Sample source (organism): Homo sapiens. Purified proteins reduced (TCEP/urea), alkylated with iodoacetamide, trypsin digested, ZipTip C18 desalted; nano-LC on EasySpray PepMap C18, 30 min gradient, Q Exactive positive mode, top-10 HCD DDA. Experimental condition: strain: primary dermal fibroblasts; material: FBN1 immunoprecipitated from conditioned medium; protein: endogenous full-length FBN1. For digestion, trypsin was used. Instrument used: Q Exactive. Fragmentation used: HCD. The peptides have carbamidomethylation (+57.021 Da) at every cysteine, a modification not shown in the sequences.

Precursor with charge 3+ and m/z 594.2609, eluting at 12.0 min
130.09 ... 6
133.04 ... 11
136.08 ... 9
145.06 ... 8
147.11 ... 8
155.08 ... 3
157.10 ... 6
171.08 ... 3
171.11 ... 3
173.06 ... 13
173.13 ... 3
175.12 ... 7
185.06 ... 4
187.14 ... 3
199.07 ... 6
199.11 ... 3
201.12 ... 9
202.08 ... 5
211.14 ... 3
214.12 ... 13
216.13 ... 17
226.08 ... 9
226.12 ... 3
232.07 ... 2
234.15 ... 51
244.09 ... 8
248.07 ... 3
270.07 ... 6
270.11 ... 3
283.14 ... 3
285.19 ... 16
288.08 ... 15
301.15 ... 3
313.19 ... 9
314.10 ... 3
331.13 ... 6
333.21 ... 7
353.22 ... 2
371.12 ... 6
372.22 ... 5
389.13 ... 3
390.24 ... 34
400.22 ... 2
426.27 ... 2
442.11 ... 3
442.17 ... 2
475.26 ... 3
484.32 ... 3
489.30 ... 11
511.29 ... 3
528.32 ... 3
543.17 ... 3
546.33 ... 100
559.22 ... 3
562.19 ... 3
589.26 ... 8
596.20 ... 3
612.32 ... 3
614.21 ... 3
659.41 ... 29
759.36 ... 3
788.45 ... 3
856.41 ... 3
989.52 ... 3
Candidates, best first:
1) GDN(+0.98)GDTACSNEIGVGVSK	0.98
PTMs: deamidation on N3
Calculated monoisotopic mass: 1779.7581 Da
Precursor mass error: +1.5 ppm
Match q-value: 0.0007
Taxon: Homo sapiens
Matched peaks: [(147.11, "y1"), (234.15, "y2"), (333.21, "y3"), (390.24, "y4"), (489.30, "y5"), (546.33, "y6"), (659.41, "y7"), (788.45, "y8"), (989.52, "y10"), (173.06, "b2"), (288.08, "b3"), (130.09, "y1-NH3"), (216.13, "y2-H2O"), (372.22, "y4-H2O"), (528.32, "y6-H2O"), (270.07, "b3-H2O"), (543.17, "b6-H2O"), (614.21, "b7-H2O"), (145.06, "a2"), (157.10, "int GV"), (171.11, "int IG"), (202.08, "int SN"), (214.12, "int GVG"), (226.08, "int NE-H2O"), (232.07, "int AC"), (244.09, "int NE"), (248.07, "int CS"), (313.19, "int GVGV"), (331.13, "int SNE"), (389.13, "int N(+0.98)GDT"), (133.04, "C(cam) immonium")]